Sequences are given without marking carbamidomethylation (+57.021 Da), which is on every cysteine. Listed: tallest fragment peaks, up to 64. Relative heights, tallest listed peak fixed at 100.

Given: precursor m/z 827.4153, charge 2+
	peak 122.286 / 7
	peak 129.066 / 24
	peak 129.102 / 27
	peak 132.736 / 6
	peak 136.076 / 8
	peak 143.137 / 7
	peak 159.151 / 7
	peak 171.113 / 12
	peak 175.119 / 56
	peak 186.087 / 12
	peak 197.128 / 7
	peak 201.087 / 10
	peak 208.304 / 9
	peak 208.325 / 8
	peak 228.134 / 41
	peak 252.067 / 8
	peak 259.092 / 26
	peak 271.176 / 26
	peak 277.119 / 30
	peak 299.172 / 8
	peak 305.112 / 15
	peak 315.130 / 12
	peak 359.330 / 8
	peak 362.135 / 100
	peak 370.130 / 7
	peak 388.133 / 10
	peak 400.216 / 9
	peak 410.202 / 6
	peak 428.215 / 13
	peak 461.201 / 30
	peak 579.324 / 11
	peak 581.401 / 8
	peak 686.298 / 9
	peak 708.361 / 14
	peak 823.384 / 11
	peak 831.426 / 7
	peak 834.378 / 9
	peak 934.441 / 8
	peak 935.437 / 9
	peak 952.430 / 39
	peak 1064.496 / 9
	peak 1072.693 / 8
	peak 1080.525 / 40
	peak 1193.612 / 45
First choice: (+26)-DYGVLKEDEGIAYR (85%); else none of these (15%)
Modifications: an acetaldehyde adduct on the N-terminus; Theoretical neutral mass: 1652.8046 Da; Matched intensity: 56%; Backbone bonds with an ion: 9 of 13; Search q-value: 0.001
Ions assigned: [(175.119, "y1"), (579.324, "y5"), (708.361, "y6"), (823.384, "y7"), (952.430, "y8"), (1080.525, "y9"), (1193.612, "y10"), (305.112, "b2"), (362.135, "b3"), (461.201, "b4"), (831.426, "b7"), (934.441, "y8-H2O"), (277.119, "a2"), (171.113, "internal-GI"), (136.076, "immonium Y"), (935.437, "y8-H2O 13C")]

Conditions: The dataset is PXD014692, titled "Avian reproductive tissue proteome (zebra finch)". Sample species: Taeniopygia guttata. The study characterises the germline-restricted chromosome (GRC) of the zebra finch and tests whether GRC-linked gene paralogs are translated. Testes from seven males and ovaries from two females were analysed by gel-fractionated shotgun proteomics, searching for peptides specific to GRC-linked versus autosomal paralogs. Conditions of this sample: run type: fraction series; extract: RIPA buffer protein extract, SDS-PAGE in-gel tryptic digest. Digestion of the proteins employed trypsin. Setup: Q Exactive, HCD.